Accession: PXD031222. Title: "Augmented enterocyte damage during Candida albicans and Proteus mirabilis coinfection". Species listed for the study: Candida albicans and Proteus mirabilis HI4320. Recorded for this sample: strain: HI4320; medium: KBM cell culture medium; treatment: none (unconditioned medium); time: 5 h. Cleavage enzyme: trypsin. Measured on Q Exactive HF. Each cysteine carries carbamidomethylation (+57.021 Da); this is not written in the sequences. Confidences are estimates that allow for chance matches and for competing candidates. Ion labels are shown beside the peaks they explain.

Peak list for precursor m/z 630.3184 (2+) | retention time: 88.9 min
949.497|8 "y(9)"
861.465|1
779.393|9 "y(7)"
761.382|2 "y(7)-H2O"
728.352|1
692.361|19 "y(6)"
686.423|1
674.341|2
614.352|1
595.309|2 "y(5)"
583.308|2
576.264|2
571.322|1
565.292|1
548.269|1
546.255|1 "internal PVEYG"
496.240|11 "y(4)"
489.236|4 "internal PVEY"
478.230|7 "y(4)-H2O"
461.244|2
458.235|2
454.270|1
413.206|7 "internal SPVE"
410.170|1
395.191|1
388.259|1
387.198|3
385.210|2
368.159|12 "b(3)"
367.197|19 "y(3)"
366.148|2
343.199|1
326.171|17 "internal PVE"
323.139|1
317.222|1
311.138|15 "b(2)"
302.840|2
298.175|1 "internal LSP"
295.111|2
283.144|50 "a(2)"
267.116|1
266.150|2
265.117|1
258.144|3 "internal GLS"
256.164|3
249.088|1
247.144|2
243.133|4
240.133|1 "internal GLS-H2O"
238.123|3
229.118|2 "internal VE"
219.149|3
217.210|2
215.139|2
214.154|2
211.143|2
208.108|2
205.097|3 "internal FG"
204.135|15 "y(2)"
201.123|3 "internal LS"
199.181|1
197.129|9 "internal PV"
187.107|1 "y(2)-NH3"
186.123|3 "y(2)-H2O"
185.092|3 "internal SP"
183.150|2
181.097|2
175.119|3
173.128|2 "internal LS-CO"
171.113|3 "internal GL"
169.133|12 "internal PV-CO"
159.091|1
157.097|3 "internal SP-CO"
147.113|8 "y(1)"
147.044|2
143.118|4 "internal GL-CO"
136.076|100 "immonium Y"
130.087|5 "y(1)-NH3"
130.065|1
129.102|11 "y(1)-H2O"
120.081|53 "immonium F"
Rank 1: YFGLSPVEYGK (confidence 0.99)
Modified residues: none | Elemental formula: C61H86N12O17 | Monoisotopic mass: 1258.6234 Da | Mass error: -0.9 ppm | Cleavages seen: 9 of 10 | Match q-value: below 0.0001 | Protein's organism: Proteus mirabilis | Observed mass: 1258.622 Da | Order not fixed by the main ion series: Y1-F2